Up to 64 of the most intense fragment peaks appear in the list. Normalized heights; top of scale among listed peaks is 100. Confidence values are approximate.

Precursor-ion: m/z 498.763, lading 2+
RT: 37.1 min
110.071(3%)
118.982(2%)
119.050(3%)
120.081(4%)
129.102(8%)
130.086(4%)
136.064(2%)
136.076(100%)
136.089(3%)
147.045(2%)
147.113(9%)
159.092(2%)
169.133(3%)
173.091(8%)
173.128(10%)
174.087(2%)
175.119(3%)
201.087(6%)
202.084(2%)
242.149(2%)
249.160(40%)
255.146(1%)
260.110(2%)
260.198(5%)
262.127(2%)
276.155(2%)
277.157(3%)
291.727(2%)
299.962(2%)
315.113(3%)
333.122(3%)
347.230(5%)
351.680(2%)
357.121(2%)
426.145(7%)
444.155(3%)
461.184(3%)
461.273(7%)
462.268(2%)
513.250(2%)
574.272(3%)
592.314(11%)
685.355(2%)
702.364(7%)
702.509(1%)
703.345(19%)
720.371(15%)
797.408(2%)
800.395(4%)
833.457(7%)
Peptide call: YLQMNSLK (very strong, 99%)
Mods: none; Elemental formula: C44H73N11O13S; Bond coverage: 7 of 7; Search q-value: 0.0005; Stretches of unproven order: none
Annotation:
110.071(3%) [?]
118.982(2%) [?]
119.050(3%) [?]
120.081(4%) [?]
129.102(8%) [y1-H2O]
130.086(4%) [y1-NH3]
136.064(2%) [?]
136.076(100%) [imm. Y]
136.089(3%) [?]
147.045(2%) [?]
147.113(9%) [y1]
159.092(2%) [?]
169.133(3%) [?]
173.091(8%) [?]
173.128(10%) [?]
174.087(2%) [int NS-CO]
175.119(3%) [?]
201.087(6%) [?]
202.084(2%) [int NS]
242.149(2%) [int LQ]
249.160(40%) [a2]
255.146(1%) [?]
260.110(2%) [int QM]
260.198(5%) [y2]
262.127(2%) [?]
276.155(2%) [?]
277.157(3%) [b2]
291.727(2%) [?]
299.962(2%) [?]
315.113(3%) [int MNS-H2O]
333.122(3%) [int MNS]
347.230(5%) [y3]
351.680(2%) [?]
357.121(2%) [?]
426.145(7%) [?]
444.155(3%) [?]
461.184(3%) [int QMNS]
461.273(7%) [y4]
462.268(2%) [?]
513.250(2%) [?]
574.272(3%) [?]
592.314(11%) [y5]
685.355(2%) [?]
702.364(7%) [y6-H2O]
702.509(1%) [?]
703.345(19%) [y6-NH3]
720.371(15%) [y6]
797.408(2%) [?]
800.395(4%) [?]
833.457(7%) [y7]

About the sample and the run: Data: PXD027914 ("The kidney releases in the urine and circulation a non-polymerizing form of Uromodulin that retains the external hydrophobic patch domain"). The material is from Homo sapiens. Sample details: material: urine; method: Orbitrap Exploris 480, FAIMS 3 compensation voltages, 180 min gradient. The proteins were cleaved with trypsin. The experiment used HCD for fragmentation.